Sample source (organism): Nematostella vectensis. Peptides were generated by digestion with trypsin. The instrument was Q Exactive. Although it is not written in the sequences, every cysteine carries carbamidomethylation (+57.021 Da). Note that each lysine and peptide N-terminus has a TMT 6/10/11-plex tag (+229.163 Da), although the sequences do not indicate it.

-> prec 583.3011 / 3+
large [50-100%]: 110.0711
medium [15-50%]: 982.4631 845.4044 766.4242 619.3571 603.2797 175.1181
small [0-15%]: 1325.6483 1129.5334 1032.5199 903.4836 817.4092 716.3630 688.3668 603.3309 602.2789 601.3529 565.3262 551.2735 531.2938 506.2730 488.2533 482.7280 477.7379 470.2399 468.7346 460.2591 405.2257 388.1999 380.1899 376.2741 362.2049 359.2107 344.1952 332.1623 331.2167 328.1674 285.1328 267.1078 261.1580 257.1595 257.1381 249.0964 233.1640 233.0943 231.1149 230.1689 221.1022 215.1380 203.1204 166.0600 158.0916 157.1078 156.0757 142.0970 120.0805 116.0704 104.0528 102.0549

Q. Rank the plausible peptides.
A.
1. EEDIEHFITMVR, probability 0.99

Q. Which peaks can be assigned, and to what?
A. 175.1181 is y1, 405.2257 is y3, 506.2730 is y4, 619.3571 is y5, 766.4242 is y6, 903.4836 is y7, 1032.5199 is y8, 359.2107 is b1, 488.2533 is b2, 603.2797 is b3, 716.3630 is b4, 845.4044 is b5, 982.4631 is b6, 1129.5334 is b7, 157.1078 is y1-H2O, 158.0916 is y1-NH3, 257.1595 is y2-NH3, 388.1999 is y3-NH3, 470.2399 is b2-H2O, 482.7280 is b6-H2O++, 1325.6483 is b9-H2O, 331.2167 is a1, 460.2591 is a2, 688.3668 is a4, 817.4092 is a5, 203.1204 is internal MV-CO, 215.1380 is internal IT, 231.1149 is internal MV, 233.0943 is internal TM, 233.1640 is internal FI-CO, 249.0964 is internal EH-H2O, 257.1381 is internal HF-CO, 261.1580 is internal FI, 267.1078 is internal EH, 285.1328 is internal HF, 332.1623 is internal TMV, 344.1952 is internal FIT-H2O, 362.2049 is internal FIT, 380.1899 is internal IEH, 102.0549 is E immonium, 104.0528 is M immonium, 110.0711 is H immonium, 120.0805 is F immonium, 230.1689 is tag ion

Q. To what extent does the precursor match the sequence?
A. Computed m/z 583.3011, giving +0.1 ppm error.

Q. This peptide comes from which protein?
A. Enoyl-CoA delta isomerase 1, mitochondrial (NEMVEDRAFT_v1g202352, A7RUH9), residues 272 to 283.

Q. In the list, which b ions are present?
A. b1, b2, b3, b4, b5, b6 and b7.

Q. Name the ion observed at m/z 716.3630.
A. The annotation at m/z 716.3630 is b4, which stands for the first 4 residues (EEDI), charge 1+.